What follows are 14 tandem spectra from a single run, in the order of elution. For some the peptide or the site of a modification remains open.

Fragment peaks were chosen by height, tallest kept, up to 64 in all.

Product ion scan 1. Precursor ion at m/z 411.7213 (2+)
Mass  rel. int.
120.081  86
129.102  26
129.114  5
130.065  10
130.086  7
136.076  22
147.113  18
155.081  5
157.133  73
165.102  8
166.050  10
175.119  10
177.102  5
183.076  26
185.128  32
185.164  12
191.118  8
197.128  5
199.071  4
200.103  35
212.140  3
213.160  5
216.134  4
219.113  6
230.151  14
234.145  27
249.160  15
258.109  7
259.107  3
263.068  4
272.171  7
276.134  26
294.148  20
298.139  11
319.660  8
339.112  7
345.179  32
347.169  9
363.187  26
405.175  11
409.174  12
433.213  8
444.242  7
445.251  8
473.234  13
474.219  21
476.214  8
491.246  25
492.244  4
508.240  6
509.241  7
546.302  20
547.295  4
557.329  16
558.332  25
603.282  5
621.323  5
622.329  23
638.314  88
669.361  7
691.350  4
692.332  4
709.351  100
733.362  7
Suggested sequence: LAFQESK (almost certain, 99%)
Explained intensity: 61%
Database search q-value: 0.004
Source protein: C4b-binding protein beta chain (C4BPB, P20851)
Position in protein: 207-213
Peptide ends: one end was not made by the enzyme
Ion assignments: y1+ 147.113, y2+ 234.145, y3+ 363.187, y4+ 491.246, y5+ 638.314, y5++ 319.660, y6+ 709.351, b2+ 185.128, y1-H2O+ 129.102, y1-NH3+ 130.086, y2-H2O+ 216.134, y3-H2O+ 345.179, y4-H2O+ 473.234, y4-NH3+ 474.219, a2+ 157.133, int. AF-CO 191.118, int. AF 219.113, int. QE 258.109, int. FQ 276.134, int. AFQ 347.169, int. FQE 405.175, int. AFQE 476.214, imm. F 120.081

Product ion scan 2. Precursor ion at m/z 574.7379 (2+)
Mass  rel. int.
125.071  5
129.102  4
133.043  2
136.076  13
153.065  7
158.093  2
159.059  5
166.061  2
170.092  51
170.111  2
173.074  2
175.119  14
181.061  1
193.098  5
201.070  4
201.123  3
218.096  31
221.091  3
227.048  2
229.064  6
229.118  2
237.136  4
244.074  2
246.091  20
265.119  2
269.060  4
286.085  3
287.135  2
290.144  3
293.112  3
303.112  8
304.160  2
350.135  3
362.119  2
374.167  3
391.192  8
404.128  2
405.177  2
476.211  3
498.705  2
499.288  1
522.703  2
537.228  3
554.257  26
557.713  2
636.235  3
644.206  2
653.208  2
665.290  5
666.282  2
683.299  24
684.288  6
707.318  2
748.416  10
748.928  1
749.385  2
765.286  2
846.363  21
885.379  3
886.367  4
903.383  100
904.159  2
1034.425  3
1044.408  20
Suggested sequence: NMGYEYSER (almost certain, 99%)
Explained intensity: 64%
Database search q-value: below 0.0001
Source protein: Complement factor H (CFH, P08603)
Position in protein: 238-246
Peptide ends: one end was not made by the enzyme
Ion assignments: y1+ 175.119, y2+ 304.160, y3+ 391.192, y4+ 554.257, y5+ 683.299, y6+ 846.363, y7+ 903.383, y8+ 1034.425, b2+ 246.091, b3+ 303.112, y1-NH3+ 158.093, y2-NH3+ 287.135, y3-NH3+ 374.167, y4-NH3+ 537.228, y5-H2O+ 665.290, y7-H2O+ 885.379, b2-NH3+ 229.064, b3-NH3+ 286.085, a2+ 218.096, int. GY-CO 193.098, int. GY 221.091, int. YE-CO 265.119, int. YE 293.112, int. GYE 350.135, imm. Y 136.076

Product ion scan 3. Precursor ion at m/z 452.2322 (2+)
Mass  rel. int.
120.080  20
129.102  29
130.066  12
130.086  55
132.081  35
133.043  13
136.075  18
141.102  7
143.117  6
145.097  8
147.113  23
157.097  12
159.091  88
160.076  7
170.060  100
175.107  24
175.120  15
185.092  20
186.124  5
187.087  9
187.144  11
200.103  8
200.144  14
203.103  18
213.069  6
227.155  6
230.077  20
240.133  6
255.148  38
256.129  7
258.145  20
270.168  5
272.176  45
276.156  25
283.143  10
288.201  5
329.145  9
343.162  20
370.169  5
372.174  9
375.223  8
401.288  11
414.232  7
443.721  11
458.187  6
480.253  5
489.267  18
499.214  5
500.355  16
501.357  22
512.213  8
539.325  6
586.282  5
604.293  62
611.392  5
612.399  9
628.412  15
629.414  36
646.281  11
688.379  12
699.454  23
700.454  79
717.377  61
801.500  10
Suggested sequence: WIDNVEK (almost certain, 99%)
Explained intensity: 40%
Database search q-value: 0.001
Source protein: Vinculin (VCL, P18206)
Position in protein: 702-708
Peptide ends: one end was not made by the enzyme
Ion assignments: y1+ 147.113, y2+ 276.156, y3+ 375.223, y4+ 489.267, y5+ 604.293, y6+ 717.377, y1-H2O+ 129.102, y1-NH3+ 130.086, y2-H2O+ 258.145, y5-H2O+ 586.282, b4-NH3+ 512.213, a2+ 272.176, precursor-NH3++ 443.721, int. DNV 329.145, int. IDN 343.162, int. DNVE 458.187, imm. W 159.091

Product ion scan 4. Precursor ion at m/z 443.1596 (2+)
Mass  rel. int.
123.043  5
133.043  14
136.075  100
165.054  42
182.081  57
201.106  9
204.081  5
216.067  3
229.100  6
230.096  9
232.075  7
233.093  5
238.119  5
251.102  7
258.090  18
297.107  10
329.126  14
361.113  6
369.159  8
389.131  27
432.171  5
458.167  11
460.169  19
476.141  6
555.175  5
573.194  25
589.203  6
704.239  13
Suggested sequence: MPC(cam)AEDY (highly likely, 95%)
Explained intensity: 80%
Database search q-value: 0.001
Source protein: Albumin (ALB, P02768)
Position in protein: 470-476
Peptide ends: one end was not made by the enzyme
Ion assignments: y1+ 182.081, y2+ 297.107, b2+ 229.100, b3+ 389.131, b4+ 460.169, b6+ 704.239, a2+ 201.106, a4+ 432.171, int. C(cam)A-CO 204.081, int. PC(cam)-CO 230.096, int. C(cam)A 232.075, int. PC(cam) 258.090, int. PC(cam)A 329.126, int. PC(cam)AE 458.167, int. C(cam)AED 476.141, int. PC(cam)AED 573.194, imm. C(cam) 133.043, imm. Y 136.075

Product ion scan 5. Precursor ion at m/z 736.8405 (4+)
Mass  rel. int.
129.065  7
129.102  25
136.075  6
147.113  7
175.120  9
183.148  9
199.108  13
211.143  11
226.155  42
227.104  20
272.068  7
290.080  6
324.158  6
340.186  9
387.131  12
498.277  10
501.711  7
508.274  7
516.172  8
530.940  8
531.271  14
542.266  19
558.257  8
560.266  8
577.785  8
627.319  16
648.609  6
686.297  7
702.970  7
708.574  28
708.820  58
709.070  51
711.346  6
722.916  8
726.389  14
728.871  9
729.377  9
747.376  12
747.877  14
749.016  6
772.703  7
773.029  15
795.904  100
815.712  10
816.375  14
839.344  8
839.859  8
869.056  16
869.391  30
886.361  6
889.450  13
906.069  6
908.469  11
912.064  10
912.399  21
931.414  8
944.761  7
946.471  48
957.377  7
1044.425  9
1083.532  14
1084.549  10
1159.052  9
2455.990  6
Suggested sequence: no confident match

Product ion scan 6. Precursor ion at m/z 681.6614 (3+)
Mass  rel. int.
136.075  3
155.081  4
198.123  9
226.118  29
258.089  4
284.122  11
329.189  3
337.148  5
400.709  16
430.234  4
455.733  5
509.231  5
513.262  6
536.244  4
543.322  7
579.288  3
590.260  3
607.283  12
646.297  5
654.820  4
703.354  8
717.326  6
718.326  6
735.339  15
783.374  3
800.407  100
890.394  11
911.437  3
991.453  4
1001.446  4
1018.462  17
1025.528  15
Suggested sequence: AGPP(ox)GPNGAPGEPQPC(cam)LTGPR (less likely, 35%)
Ion assignments: y3+ 329.189, y4+ 430.234, y5+ 543.322, y6+ 703.354, y7+ 800.407, y7++ 400.709, y9+ 1025.528, y9++ 513.262, y12++ 654.820, b3+ 226.118, b7+ 607.283, b9+ 735.339, b12+ 1018.462, y7-NH3+ 783.374, y8-NH3+ 911.437, y8-H2O++ 455.733, b7-NH3+ 590.260, b8-H2O+ 646.297, b9-H2O+ 717.326, a3+ 198.123, a7+ 579.288, int. GP 155.081, int. PC(cam) 258.089, int. PGE 284.122, int. PGEPQ 509.231, int. PP(ox)GPNG 536.244

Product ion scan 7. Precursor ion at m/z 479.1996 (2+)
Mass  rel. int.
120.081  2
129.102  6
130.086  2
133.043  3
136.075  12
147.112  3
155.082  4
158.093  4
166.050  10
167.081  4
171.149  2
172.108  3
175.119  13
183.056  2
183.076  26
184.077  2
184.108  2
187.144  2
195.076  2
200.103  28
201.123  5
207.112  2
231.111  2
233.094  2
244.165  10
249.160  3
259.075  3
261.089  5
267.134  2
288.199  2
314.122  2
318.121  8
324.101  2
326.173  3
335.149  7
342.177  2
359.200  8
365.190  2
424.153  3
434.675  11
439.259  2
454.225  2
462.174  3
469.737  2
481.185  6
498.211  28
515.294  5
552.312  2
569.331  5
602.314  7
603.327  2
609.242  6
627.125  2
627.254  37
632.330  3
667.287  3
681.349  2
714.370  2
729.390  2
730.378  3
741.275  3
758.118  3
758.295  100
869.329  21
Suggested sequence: AQMEYC(cam)R (almost certain, 99%)
Explained intensity: 71%
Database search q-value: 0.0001
Source protein: Fibrinogen beta chain (FGB, P02675)
Position in protein: 218-224
Peptide ends: one end was not made by the enzyme
Ion assignments: y1+ 175.119, y2+ 335.149, y3+ 498.211, y4+ 627.254, y5+ 758.295, b2+ 200.103, y1-NH3+ 158.093, y2-NH3+ 318.121, y3-NH3+ 481.185, y4-H2O+ 609.242, y5-NH3+ 741.275, y6-NH3+ 869.329, y6-H2O++ 434.675, b2-NH3+ 183.076, a2+ 172.108, int. ME-CO 233.094, int. ME 261.089, int. YC(cam) 324.101, int. MEY 424.153, imm. C(cam) 133.043, imm. Y 136.075, b2-NH3+ iso1 184.077

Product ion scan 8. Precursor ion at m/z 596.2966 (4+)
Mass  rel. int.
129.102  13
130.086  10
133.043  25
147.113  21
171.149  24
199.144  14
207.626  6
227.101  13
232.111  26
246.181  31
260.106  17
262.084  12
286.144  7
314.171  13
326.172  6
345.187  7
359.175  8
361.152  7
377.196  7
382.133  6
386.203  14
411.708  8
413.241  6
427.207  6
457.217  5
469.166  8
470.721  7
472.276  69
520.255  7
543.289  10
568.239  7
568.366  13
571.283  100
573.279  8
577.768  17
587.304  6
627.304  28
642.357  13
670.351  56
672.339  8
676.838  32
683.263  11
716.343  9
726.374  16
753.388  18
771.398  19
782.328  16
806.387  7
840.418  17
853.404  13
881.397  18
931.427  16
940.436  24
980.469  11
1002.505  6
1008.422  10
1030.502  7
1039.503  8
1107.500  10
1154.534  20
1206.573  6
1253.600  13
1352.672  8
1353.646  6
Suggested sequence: SRTPEVTC(cam)VVVDVSHEDPEVK (almost certain, 99%)
Explained intensity: 85%
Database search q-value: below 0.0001
Peptide ends: one end was not made by the enzyme
Ion assignments: y1+ 147.113, y2+ 246.181, y4+ 472.276, y5+ 587.304, y6+ 716.343, y7+ 853.404, y7++ 427.207, y8+ 940.436, y8++ 470.721, y9+ 1039.503, y9++ 520.255, y10+ 1154.534, y10++ 577.768, y11+ 1253.600, y11++ 627.304, y12+ 1352.672, y12++ 676.838, y13++ 726.374, y14++ 806.387, b3+ 345.187, b5+ 571.283, b5++ 286.144, b6+ 670.351, b7+ 771.398, b7++ 386.203, b8+ 931.427, b9+ 1030.502, b12++ 672.339, y1-H2O+ 129.102, y1-NH3+ 130.086, b7-H2O+ 753.388, b7-H2O++ 377.196, b8-H2O++ 457.217, a5+ 543.289, a6+ 642.357, a9+ 1002.505, int. VV-CO 171.149, int. VV 199.144, int. PE 227.101, int. C(cam)V-CO 232.111, int. C(cam)V 260.106, int. TC(cam) 262.084, int. VVD 314.171, int. PEV 326.172, int. C(cam)VV 359.175, int. VTC(cam) 361.152, int. HED 382.133, int. VVVD 413.241, int. SHED 469.166, imm. C(cam) 133.043

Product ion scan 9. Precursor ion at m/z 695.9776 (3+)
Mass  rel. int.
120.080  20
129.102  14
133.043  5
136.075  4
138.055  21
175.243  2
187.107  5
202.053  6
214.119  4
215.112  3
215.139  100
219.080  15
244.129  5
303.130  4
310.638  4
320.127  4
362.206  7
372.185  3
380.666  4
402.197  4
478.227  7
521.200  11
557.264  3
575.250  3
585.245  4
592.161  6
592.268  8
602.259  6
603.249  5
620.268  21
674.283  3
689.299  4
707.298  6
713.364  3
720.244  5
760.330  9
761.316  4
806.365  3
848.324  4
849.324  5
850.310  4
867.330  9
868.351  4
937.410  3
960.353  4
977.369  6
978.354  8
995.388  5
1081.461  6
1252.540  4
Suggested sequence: AM(ox)TSNVASVQC(cam)DNSDKFPV (highly likely, 90%)
Explained intensity: 62%
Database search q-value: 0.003
Source protein: Platelet glycoprotein Ib alpha chain (GP1BA, P07359)
Position in protein: 254-272
Peptide ends: one end was not made by the enzyme
Ion assignments: y2+ 215.139, y3+ 362.206, y9+ 1081.461, b2+ 219.080, b3+ 320.127, b5+ 521.200, b6+ 620.268, y12-H2O++ 689.299, b6-H2O+ 602.259, b6-NH3+ 603.249, b7-NH3+ 674.283, b8-H2O+ 760.330, b8-NH3+ 761.316, int. SV 187.107, int. NV 214.119, int. DK 244.129, int. TSN 303.130, int. SNVA 372.185, int. TSNV 402.197, int. SDKF 478.227, imm. F 120.080, imm. C(cam) 133.043

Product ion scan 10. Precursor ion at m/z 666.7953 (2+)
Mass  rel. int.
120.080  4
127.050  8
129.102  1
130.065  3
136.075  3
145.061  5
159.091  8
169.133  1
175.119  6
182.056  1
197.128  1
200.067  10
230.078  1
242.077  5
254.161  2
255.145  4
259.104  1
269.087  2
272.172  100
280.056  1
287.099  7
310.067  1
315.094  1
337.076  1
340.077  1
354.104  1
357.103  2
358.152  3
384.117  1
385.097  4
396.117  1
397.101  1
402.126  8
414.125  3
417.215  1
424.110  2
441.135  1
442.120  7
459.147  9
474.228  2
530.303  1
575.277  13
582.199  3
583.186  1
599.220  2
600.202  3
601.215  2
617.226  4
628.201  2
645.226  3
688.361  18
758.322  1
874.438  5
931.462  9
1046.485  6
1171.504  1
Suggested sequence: (cam)-DNDGWLTSDPR (about even, 50%); else D(cam)NDGWLTSDPR (less likely, 15%)
The fragments leave the site open.
Ion assignments (best match): y1+ 175.119, y2+ 272.172, y4+ 474.228, y5+ 575.277, y6+ 688.361, y7+ 874.438, y8+ 931.462, y9+ 1046.485, b2+ 287.099, b3+ 402.126, b4+ 459.147, b5+ 645.226, y2-H2O+ 254.161, y2-NH3+ 255.145, b2-H2O+ 269.087, b3-H2O+ 384.117, b3-NH3+ 385.097, b4-H2O+ 441.135, b4-NH3+ 442.120, b5-NH3+ 628.201, a1+ 145.061, a2+ 259.104, a5+ 617.226, int. ND 230.078, imm. W 159.091

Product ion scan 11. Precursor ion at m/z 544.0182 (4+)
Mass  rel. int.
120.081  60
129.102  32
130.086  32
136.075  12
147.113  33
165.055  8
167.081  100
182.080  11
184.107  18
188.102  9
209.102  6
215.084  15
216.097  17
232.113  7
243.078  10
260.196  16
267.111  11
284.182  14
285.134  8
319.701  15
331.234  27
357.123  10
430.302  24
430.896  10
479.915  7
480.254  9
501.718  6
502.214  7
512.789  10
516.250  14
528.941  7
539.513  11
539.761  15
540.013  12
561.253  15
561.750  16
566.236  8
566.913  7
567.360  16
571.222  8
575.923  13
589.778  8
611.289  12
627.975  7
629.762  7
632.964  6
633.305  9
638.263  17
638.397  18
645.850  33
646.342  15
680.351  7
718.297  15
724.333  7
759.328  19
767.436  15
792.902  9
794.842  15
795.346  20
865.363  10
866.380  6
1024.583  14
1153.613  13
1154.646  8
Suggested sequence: QMNTNFFHESGLEAHVALK (almost certain, 99%)
Explained intensity: 65%
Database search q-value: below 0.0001
Source protein: Apolipoprotein B-100 (APOB, P04114)
Position in protein: 900-918
Peptide ends: one end was not made by the enzyme
Ion assignments: y1+ 147.113, y2+ 260.196, y3+ 331.234, y4+ 430.302, y5+ 567.360, y5++ 284.182, y6+ 638.397, y6++ 319.701, y7+ 767.436, y10+ 1024.583, y10++ 512.789, y11+ 1153.613, y12++ 645.850, y12+++ 430.896, y13+++ 479.915, y14++ 792.902, y14+++ 528.941, y1-H2O+ 129.102, y1-NH3+ 130.086, b2-NH3+ 243.078, b3-NH3+ 357.123, b5-H2O+ 571.222, b6-H2O+ 718.297, b7-H2O+ 865.363, b8-H2O++ 501.718, b8-NH3++ 502.214, b9-H2O++ 566.236, b11-H2O++ 638.263, b13-H2O++ 759.328, b14-H2O++ 794.842, b14-NH3++ 795.346, a2+ 232.113, precursor-H2O++++ 539.513, precursor-NH3++++ 539.761, int. NT-CO 188.102, int. AH 209.102, int. NT 216.097, int. FH 285.134, imm. F 120.081, precursor-NH3++++ iso1 540.013

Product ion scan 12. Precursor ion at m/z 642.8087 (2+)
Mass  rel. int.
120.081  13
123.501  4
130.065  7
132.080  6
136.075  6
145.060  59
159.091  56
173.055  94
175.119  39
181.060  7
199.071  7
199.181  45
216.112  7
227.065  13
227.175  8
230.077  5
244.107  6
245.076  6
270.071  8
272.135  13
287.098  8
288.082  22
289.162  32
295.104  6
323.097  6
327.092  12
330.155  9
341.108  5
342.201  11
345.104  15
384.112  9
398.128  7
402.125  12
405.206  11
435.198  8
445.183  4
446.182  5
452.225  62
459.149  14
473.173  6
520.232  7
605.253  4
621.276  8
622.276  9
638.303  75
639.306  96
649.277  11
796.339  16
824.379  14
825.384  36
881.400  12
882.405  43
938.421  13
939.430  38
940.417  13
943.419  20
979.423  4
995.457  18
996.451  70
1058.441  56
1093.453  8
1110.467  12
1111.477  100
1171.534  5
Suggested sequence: LIDFFEDTER (almost certain, 99%)
Explained intensity: 18%
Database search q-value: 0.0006
Source protein: Histidine-rich glycoprotein (HRG, P04196)
Position in protein: 144-153
Peptide ends: one end was not made by the enzyme
Ion assignments: y1+ 175.119, y3+ 405.206, y4+ 520.232, y5+ 649.277, y6+ 796.339, y7+ 943.419, y8+ 1058.441, y9+ 1171.534, b2+ 227.175, b3+ 342.201, a2+ 199.181, imm. F 120.081

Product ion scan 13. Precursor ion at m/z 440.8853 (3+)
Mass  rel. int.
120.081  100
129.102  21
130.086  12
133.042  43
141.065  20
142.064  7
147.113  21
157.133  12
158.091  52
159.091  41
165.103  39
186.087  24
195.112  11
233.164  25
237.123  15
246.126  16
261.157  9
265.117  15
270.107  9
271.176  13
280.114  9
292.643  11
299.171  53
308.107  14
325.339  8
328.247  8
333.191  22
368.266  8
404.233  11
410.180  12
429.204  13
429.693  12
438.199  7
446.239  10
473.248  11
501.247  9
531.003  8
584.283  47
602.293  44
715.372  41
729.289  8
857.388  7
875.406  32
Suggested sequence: NALFC(cam)LES(-h2o)AWK (more likely than not, 80%); else NALFC(cam)LE(-h2o)SAWK (less likely, 10%)
The fragments leave the site open.
Source protein: Alpha-2-macroglobulin (A2M, P01023)
Position in protein: 1123-1133
Ion assignments (best match): y1+ 147.113, y2+ 333.191, y3+ 404.233, y4+ 473.248, y5+ 602.293, y6+ 715.372, y7+ 875.406, b2+ 186.087, b3+ 299.171, b4+ 446.239, y1-H2O+ 129.102, y1-NH3+ 130.086, y5-H2O+ 584.283, y5-H2O++ 292.643, y7-H2O+ 857.388, y7-H2O++ 429.204, y7-NH3++ 429.693, a2+ 158.091, a3+ 271.176, int. S(-h2o)A 141.065, int. LF-CO 233.164, int. LF 261.157, int. ES(-h2o)A 270.107, int. FC(cam) 308.107, imm. F 120.081, imm. C(cam) 133.042, imm. W 159.091

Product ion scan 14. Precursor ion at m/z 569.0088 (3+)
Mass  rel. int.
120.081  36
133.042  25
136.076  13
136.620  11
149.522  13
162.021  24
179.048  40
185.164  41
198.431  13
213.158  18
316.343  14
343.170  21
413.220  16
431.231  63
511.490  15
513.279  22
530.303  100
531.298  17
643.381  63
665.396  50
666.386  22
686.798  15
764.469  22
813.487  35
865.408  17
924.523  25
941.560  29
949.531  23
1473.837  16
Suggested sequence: VLS(-h2o)ALQAVQGLLVAQGR (more likely than not, 80%)
Ion assignments: y4+ 431.231, y5+ 530.303, y6+ 643.381, y8+ 813.487, y9+ 941.560, b2+ 213.158, b7+ 665.396, b8+ 764.469, b10+ 949.531, y3-NH3+ 343.170, y4-H2O+ 413.220, y5-NH3+ 513.279, y9-NH3+ 924.523, a2+ 185.164

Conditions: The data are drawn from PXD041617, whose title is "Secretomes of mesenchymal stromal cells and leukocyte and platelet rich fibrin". The sample analysed here came from Homo sapiens. Experimental condition: material: L-PRF conditioned medium; extract: conditioned medium, 3 kDa ultrafiltration. Protease: trypsin. Instrument and fragmentation method: LTQ Orbitrap Elite, HCD.